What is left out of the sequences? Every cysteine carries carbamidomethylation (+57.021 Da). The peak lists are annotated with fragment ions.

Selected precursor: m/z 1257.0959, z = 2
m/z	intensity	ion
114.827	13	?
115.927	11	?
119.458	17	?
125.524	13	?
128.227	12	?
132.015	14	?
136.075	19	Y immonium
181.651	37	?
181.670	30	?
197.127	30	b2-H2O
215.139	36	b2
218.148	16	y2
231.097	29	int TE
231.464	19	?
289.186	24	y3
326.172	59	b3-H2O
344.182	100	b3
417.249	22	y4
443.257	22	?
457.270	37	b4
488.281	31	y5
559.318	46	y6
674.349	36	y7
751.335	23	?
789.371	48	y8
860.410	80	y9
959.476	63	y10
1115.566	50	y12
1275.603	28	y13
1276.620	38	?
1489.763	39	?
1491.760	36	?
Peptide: ITELVDYEQFCGVVADDAAQAAK, probability 99%
Chemical formula: C109H169N27O39S; Calculated mass: 2512.1792 Da; Bonds covered: 14 of 22; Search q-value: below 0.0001; Organism: Mycobacterium tuberculosis; Residues whose order the peaks leave open: I1-T2, V5-F10, G12-V13, A22-K23

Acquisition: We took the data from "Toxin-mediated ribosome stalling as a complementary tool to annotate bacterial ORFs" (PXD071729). The origin of the sample is Mycobacterium tuberculosis H37Rv. The proteins were cleaved with trypsin. MS/MS acquired on Orbitrap Eclipse.